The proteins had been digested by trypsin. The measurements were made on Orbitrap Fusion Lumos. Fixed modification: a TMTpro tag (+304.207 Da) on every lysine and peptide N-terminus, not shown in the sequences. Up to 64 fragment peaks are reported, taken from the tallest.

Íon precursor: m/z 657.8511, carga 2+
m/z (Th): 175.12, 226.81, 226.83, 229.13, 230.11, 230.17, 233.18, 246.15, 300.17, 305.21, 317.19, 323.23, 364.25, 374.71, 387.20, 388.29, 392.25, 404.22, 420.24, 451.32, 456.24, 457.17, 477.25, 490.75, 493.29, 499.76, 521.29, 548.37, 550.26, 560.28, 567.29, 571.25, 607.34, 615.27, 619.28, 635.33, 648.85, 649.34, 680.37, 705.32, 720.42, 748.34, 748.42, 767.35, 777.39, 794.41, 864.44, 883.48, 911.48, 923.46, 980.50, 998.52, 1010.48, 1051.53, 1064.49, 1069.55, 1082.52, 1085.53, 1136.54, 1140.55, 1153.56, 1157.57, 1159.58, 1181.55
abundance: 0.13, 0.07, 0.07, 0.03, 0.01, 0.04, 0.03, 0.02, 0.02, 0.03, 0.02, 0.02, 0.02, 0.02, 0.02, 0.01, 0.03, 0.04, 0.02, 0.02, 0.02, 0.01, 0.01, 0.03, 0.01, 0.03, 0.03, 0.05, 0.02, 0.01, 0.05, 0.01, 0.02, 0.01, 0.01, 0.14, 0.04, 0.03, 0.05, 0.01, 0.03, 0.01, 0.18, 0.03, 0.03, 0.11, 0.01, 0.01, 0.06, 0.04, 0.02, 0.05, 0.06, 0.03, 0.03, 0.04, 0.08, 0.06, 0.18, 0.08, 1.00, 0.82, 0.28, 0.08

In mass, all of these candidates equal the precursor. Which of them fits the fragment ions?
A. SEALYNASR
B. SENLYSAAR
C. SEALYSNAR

B fits best. Series b and y, matched ions: 5 for A, 15 for B and 7 for C.

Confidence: confident, 99%
Explained peaks: 748.42 (b4) | 635.33 (b3) | 175.12 (y1) | 794.41 (y7) | 911.48 (b5) | 567.29 (y5) | 998.52 (b6) | 680.37 (y6) | 648.85 (precursor-H2O²⁺) | 404.22 (y4) | 1069.55 (b7) | 923.46 (y8) | 305.21 (whole tag) | 521.29 (b2) | 229.13 (y2-NH3) | 1051.53 (b7-H2O) | 720.42 (a4) | 392.25 (b1) | 649.34 (precursor-NH3²⁺) | 777.39 (y7-NH3) | 387.20 (y4-NH3) | 550.26 (y5-NH3) | 317.19 (y3) | 980.50 (b6-H2O) | 607.34 (a3) | 300.17 (y3-NH3) | 364.25 (a1) | 246.15 (y2) | 230.11 (int(SAA)) | 493.29 (a2)